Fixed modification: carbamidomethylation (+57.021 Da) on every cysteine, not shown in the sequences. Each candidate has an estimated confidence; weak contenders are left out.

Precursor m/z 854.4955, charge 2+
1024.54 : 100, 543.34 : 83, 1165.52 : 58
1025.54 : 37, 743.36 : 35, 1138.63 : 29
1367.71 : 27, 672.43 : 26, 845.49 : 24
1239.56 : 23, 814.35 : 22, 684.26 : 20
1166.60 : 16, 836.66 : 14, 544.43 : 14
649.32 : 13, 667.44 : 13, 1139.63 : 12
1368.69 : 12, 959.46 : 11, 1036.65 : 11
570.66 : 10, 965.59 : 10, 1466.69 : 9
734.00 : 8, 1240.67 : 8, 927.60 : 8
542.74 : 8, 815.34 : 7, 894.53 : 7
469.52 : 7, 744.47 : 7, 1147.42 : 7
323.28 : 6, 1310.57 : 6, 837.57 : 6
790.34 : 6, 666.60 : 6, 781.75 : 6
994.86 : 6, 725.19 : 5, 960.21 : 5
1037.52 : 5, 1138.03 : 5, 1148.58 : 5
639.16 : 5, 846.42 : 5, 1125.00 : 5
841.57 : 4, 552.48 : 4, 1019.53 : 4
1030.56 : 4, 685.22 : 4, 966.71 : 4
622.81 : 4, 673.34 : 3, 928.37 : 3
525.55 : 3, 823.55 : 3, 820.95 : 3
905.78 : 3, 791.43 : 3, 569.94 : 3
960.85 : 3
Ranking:
#1 KLVGATNPLAAEPGTIR 99%
Mods: none; Formula: C75H130N22O23; Calculated monoisotopic mass: 1706.9679 Da; Cleavages seen: 11 of 16; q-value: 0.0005; Protein's organism: Oryza sativa
Explained peaks:
- b_3-H2O, 323.28
- y_5, 543.34
- y_5 isotope, 544.43
- b_6-H2O, 552.48
- y_11++, 569.94
- b_7-NH3, 667.44
- y_6, 672.43
- y_6 isotope, 673.34
- b_7, 684.26
- b_7 isotope, 685.22
- y_15++, 734.00
- y_7, 743.36
- y_7 isotope, 744.47
- y_8, 814.35
- y_8 isotope, 815.34
- prec-H2O++, 845.49
- b_9, 894.53
- y_9, 927.60
- b_10, 965.59
- b_10 isotope, 966.71
- b_11-NH3, 1019.53
- y_10, 1024.54
- y_10 isotope, 1025.54
- b_11, 1036.65
- b_11 isotope, 1037.52
- y_11, 1138.63
- y_11 isotope, 1139.63
- b_12, 1165.52
- b_12 isotope, 1166.60
- y_12, 1239.56
- y_12 isotope, 1240.67
- y_13, 1310.57
- y_14, 1367.71
- y_14 isotope, 1368.69
- y_15, 1466.69

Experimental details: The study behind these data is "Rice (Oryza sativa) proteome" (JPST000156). The sample was obtained from Oryza sativa. Conditions of this sample: material: undifferentiated cultured cells; extract: tryptic digest; fraction: IEF fraction 5. Enzymatic digestion was performed using trypsin. The mass spectrometer used for acquisition was LTQ Orbitrap. Expect fragment mass errors of up to 0.5 m/z.